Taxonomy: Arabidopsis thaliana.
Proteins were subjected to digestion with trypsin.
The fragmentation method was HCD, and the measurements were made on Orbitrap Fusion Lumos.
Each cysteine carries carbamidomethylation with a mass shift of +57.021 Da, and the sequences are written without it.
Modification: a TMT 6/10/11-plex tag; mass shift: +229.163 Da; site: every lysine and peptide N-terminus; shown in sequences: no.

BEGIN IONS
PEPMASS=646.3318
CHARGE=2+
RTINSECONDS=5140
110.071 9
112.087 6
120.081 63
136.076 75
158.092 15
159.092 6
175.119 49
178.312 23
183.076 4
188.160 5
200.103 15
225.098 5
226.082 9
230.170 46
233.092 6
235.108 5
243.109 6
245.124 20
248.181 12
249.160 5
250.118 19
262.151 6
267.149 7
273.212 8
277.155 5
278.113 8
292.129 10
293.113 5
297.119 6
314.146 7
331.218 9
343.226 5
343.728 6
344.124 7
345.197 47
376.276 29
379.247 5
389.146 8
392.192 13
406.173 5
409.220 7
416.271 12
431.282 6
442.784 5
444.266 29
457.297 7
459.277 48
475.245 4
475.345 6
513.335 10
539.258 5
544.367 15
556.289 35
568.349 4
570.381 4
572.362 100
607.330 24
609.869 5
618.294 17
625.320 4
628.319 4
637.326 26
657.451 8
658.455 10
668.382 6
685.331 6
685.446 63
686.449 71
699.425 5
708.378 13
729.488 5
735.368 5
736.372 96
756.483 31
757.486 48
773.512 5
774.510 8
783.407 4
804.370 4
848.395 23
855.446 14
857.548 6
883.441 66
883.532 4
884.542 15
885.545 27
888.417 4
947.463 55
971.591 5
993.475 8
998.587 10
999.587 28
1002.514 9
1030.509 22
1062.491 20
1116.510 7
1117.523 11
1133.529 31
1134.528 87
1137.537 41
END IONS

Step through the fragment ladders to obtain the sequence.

The precursor sits at m/z 646.3318 with charge 2+, so the neutral mass is 1290.649 Da.

The y series goes from the C-terminus, and its starting value is water plus a proton (19.018):
y1 175.119: +156.101 = R
y2 262.151: +87.032 = S
y3 409.220: +147.069 = F
y4 556.289: +147.069 = F
y5 685.331: +129.042 = E
y6 848.395: +163.064 = Y
y7 947.463: +99.068 = V
The whole peptide (MH+) lies 344.19 above the last y ion, matching D with the terminal +229.16

b ladder from the N-terminus, baseline proton = 1.007:
b1 345.197: +344.190 = D with the terminal +229.16
b2 444.266: +99.069 = V
b3 607.330: +163.064 = Y
b4 736.372: +129.042 = E
b5 883.441: +147.069 = F
b6 1030.509: +147.068 = F
Difference between MH+ less water and the last b ion: 243.14 = maybe R + S; order not shown

Result: DVYEFFSR, 1290.645 Da (calculated).

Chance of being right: 99%
Identified fragments: 736.372 b4, 136.076 Imm-Y, 883.441 b5, 120.081 Imm-F, 947.463 y7, 175.119 y1, 345.197 b1, 230.170 whole tag, 556.289 y4, 444.266 b2, 637.326 precursor-H2O++, 607.330 b3, 848.395 y6, 1030.509 b6, 245.124 y2-NH3, 158.092 y1-NH3, 855.446 a5, 392.192 y3-NH3, 708.378 a4, 416.271 a2, 1002.514 a6, 409.220 y3, 112.087 Imm-R-NH3, 685.331 y5, 262.151 y2, 539.258 y4-NH3